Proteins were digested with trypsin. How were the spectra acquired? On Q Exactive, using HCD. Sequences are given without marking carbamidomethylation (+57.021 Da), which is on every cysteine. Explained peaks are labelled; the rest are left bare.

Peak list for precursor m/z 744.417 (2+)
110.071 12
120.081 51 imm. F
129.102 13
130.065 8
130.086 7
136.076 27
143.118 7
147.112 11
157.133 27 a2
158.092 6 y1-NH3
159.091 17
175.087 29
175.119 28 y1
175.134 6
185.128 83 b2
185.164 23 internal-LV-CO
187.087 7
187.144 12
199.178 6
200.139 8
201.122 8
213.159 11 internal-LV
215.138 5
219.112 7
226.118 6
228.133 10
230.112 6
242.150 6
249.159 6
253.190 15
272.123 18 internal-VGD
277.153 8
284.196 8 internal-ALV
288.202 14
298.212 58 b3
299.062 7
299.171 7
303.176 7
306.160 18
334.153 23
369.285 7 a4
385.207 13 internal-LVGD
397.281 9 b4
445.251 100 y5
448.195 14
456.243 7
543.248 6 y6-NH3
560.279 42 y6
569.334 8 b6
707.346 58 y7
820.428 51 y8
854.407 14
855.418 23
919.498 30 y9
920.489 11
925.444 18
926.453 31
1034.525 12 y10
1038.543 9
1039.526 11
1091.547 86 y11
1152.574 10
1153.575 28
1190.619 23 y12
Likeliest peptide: LALVGDVLFN[Deamidated]GGVGR (confidence 0.99)
Chemical formula: C67H110N18O20; Calculated monoisotopic mass: 1486.8144 Da; Explained intensity: 60%; Bonds covered: 10 of 14; Precursor neutral mass: 1486.819 Da; Residues whose order the peaks leave open: L1-A2, G11-G14